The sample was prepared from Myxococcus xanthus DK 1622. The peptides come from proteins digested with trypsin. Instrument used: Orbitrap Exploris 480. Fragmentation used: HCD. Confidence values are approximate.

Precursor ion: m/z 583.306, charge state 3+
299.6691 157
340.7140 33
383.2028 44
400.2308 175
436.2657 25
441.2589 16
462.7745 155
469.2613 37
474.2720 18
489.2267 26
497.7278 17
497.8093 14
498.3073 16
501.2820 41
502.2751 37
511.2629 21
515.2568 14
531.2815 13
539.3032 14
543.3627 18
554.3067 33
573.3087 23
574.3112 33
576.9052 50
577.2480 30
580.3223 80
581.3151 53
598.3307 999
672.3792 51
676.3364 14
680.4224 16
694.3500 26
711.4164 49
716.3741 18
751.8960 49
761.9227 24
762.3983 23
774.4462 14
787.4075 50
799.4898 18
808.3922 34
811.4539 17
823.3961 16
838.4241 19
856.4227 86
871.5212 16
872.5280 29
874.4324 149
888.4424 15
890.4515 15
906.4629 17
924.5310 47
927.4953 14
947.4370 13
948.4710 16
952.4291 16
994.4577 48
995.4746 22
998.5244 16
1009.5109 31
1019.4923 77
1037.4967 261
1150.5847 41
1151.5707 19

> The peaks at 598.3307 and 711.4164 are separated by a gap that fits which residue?
The interval measures 113.0857 and matches leucine or isoleucine (L/I), residue mass 113.0841.

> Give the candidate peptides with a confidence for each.
KLMEAVDSYIPTPQR 99%

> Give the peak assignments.
598.3307  y5
1037.4967  b9
400.2308  y3
299.6691  y5++
874.4324  b8
856.4227  b8-H2O
580.3223  y5-H2O
1019.4923  b9-H2O
581.3151  y5-NH3
672.3792  b6
787.4075  b7
711.4164  y6
383.2028  y3-NH3
1150.5847  b10
501.2820  y4
502.2751  b4
1009.5109  a9
573.3087  b5
474.2720  a4

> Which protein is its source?
Elongation factor Tu 2 (tuf2, Q1D776), residues 193 to 207; the same sequence is also encoded elsewhere (other genes: 1).

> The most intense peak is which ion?
Peak m/z 598.3307 -> y5: the last 5 residues (PTPQR), charge 1+.

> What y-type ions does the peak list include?
y3, y4, y5 and y6.